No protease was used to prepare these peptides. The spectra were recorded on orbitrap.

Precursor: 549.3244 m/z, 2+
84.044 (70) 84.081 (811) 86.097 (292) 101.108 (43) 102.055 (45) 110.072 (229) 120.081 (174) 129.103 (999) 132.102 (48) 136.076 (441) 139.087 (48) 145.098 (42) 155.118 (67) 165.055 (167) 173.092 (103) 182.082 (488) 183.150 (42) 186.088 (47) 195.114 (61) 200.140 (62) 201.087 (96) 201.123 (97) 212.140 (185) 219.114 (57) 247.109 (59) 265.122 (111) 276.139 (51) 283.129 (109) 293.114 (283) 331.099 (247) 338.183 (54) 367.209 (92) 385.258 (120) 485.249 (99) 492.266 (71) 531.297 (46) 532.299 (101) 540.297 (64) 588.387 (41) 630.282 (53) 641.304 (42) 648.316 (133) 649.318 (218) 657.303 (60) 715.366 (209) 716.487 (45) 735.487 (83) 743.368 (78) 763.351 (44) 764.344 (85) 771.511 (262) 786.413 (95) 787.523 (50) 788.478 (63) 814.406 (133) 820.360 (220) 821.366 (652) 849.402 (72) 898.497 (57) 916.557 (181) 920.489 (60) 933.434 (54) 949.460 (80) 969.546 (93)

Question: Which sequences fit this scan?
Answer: KAKKIFAEY (prob. 99%)

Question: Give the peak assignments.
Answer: {"immonium K-NH3": 84.081, "y1+": 182.082, "immonium Y": 136.076, "immonium L/I": 86.097, "y2-H2O+": 293.114, "b8+": 916.557, "immonium F": 120.081, "b7-H2O++": 385.258, "y8+": 969.546, "immonium E-H2O": 84.044, "b2+": 200.140, "y7+": 898.497, "b7+": 787.523, "immonium E": 102.055, "b6+": 716.487, "a1+": 101.108}

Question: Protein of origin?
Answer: Regulator of G-protein signaling 3 (RGS3, P49796), residues 1121 to 1129.

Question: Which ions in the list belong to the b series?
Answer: b2, b6, b7 and b8.

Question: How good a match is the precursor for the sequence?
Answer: By calculation the m/z is 549.3213, which means an error of +5.6 ppm.